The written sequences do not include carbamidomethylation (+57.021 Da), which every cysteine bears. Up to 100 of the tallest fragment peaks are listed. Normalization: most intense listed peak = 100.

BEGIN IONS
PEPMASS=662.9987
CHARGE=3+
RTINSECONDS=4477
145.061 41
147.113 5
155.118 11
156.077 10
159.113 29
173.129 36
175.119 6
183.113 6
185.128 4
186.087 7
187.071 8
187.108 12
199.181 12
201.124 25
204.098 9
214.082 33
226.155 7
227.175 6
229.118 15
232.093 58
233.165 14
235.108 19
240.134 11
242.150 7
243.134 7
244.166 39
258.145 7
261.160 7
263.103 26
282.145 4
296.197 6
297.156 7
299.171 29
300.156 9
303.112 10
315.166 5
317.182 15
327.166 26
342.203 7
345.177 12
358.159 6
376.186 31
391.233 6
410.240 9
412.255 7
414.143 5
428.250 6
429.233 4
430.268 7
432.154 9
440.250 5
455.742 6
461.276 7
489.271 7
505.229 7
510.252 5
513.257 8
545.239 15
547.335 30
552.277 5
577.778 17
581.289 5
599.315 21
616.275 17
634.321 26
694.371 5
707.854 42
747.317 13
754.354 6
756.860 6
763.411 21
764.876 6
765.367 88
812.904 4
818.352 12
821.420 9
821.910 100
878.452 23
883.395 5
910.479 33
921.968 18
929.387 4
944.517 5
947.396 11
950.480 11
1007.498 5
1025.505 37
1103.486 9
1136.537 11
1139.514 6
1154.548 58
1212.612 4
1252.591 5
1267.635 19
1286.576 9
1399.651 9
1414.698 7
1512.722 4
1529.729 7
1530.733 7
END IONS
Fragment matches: 147.113 y1 +K | 244.166 y2 +P | 391.233 y3 +F | 547.335 y4 +R | 763.411 y6 +TN[Deamidated] | 910.479 y7 +F | 455.742 y7 2+ | 1025.505 y8 +D | 513.257 y8 2+ | 1154.548 y9 +E | 577.778 y9 2+ | 1267.635 y10 +I | 634.321 y10 2+ | 1414.698 y11 +F | 707.854 y11 2+ | 1529.729 y12 +D | 765.367 y12 2+ | 821.910 y13 2+ +L | 878.452 y14 2+ +L | 921.968 y15 2+ +S | 950.480 y16 2+ +G | 145.061 b2 +SG | 232.093 b3 +S | 345.177 b4 +L | 226.155 y2-H2O | 1007.498 y8-H2O | 1136.537 y9-H2O | 756.860 y12-NH3 2+ | 812.904 y13-H2O 2+ | 214.082 b3-H2O | 327.166 b4-H2O | 440.250 b5-H2O | 204.098 a3 | 317.182 a4 | 173.129 SL-CO internal | 183.113 SL-H2O internal | 199.181 LL-CO internal | 201.124 SL internal | 227.175 LL internal | 229.118 LD internal | 233.165 FI-CO internal | 235.108 DF-CO internal | 240.134 GSL-H2O internal | 243.134 IE internal | 258.145 GSL internal | 261.160 FI internal | 263.103 DF internal | 342.203 LLD internal | 358.159 IED internal | 376.186 LDF internal | 429.233 SLLD internal | 489.271 LLDF internal | 505.229 DFIE internal | 1530.733 y12 iso1
Candidates: {"SGSLLDFIEDFTN[Deamidated]RFPK": "near certain, 98%"}
Molecular formula: C91H135N21O29 | Monoisotopic mass: 1985.9735 Da | Error: +0.4 ppm | Share of listed intensity explained: 73% | Bond coverage: 15 of 16

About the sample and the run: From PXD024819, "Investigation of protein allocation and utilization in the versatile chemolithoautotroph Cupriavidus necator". The sample analysed here came from Cupriavidus necator H16. The sample: strain: H16 (DSM 428); genome: GCA_000009285.2; material: whole cells; setting: chemostat steady state; medium: minimal medium, ammonium limitation (fructose carbon source); dilution rate: 0.20 per hour. Digestion enzyme: trypsin. How were the spectra acquired? On Q Exactive HF, using HCD.